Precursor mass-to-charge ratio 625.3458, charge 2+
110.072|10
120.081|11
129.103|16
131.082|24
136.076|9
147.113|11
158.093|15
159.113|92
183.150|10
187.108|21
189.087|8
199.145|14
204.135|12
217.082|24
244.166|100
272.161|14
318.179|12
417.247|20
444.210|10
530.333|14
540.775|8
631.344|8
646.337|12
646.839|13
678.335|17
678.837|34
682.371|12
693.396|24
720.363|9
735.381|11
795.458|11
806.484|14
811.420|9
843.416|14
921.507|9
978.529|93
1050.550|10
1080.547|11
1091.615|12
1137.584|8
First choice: (+57.02)-TLGDIYLGNVK
Confidence: 75%
Alternatives: other (confidence 25%)
Measured neutral mass: 1248.677 Da
Marked peaks: y1 (147.113) | y4 (417.247) | y5 (530.333) | y6 (693.396) | y7 (806.484) | y8 (921.507) | y9 (978.529) | y10 (1091.615) | b2 (272.161) | b4 (444.210) | b6 (720.363) | y1-H2O (129.103) | a1 (131.082) | a2 (244.166) | Imm-Y (136.076)

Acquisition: Protein cleavage by trypsin. The mass spectrometer used was Orbitrap Fusion Lumos, with HCD as the fragmentation method.